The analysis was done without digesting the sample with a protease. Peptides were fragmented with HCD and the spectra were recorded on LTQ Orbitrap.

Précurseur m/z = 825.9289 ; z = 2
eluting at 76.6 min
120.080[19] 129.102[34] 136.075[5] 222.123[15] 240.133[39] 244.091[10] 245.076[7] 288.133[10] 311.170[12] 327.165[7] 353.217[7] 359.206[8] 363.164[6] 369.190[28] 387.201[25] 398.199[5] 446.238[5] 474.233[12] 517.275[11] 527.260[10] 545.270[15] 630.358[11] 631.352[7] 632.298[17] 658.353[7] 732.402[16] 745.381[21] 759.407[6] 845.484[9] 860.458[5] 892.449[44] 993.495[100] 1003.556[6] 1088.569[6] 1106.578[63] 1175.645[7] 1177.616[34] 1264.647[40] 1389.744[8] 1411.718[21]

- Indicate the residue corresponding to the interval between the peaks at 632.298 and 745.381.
  The interval measures 113.083 and matches leucine or isoleucine (L/I), residue mass 113.084.

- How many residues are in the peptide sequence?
  Residue count: 14.

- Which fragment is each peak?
  imm(F) (120.080); b2-H2O (222.123); b2 (240.133); y2-H2O (244.091); y2-NH3 (245.076); a3 (359.206); b3-H2O (369.190); b3 (387.201); a4 (446.238); b4 (474.233); a5 (517.275); b5-H2O (527.260); b5 (545.270); a6 (630.358); y5 (632.298); b6 (658.353); y6 (745.381); b7 (759.407); y7 (892.449); y8 (993.495); y9-H2O (1088.569); y9 (1106.578); b10 (1175.645); y10 (1177.616); y11 (1264.647); b12 (1389.744); y12 (1411.718)

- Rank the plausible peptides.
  {"(pyro)-QKFSALTFLRVDQD": 0.99}